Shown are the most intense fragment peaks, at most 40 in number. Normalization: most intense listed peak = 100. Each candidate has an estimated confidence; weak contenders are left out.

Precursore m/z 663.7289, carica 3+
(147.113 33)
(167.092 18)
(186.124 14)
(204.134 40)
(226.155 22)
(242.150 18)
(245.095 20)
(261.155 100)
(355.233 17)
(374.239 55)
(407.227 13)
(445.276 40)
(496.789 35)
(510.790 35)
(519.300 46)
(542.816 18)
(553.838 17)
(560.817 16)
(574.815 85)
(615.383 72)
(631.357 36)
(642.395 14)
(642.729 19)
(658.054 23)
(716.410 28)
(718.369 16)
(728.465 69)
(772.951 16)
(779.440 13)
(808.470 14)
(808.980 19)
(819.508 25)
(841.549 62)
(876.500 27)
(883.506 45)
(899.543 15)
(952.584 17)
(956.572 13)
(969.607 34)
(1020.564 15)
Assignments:
147.113,y1
186.124,y2-H2O
204.134,y2
226.155,b2
242.150,int. QL
245.095,int. PM(+15.99)
261.155,y3
355.233,int. QLL
374.239,y4
445.276,y5
510.790,b10 2+
553.838,y11 2+
574.815,b11 2+
615.383,y7
631.357,b12 2+
642.395,p-CH4SO 3+
642.729,p-CH4SO 3+ iso1
658.054,p-NH3 3+
716.410,b14 2+
728.465,y8
772.951,b15 2+
808.470,b16 2+
819.508,b9-CH4SO
841.549,y9
883.506,b9
952.584,y10-NH3
956.572,b10-CH4SO
969.607,y10
1020.564,b10
Shortlist:
1) KPM(+15.99)LGIGLGHQLLGLALGGK | 99%
PTMs: oxidation on M3
Chemical formula: C90H157N25O23S
Precursor mass error: +2.2 ppm
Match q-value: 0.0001
Species: Acetivibrio thermocellus

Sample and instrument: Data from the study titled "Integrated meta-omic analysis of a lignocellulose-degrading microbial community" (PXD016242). Experimental condition: organism: SEM1b microbial consortium (Ruminiclostridium thermocellum, Coprothermobacter proteolyticus, Methanothermobacter thermautotrophicus and others); material: cells from culture; medium: spruce cellulose medium; time: 13 h. The proteins were cleaved with trypsin. Fragment spectra were generated by HCD and measured on Q Exactive.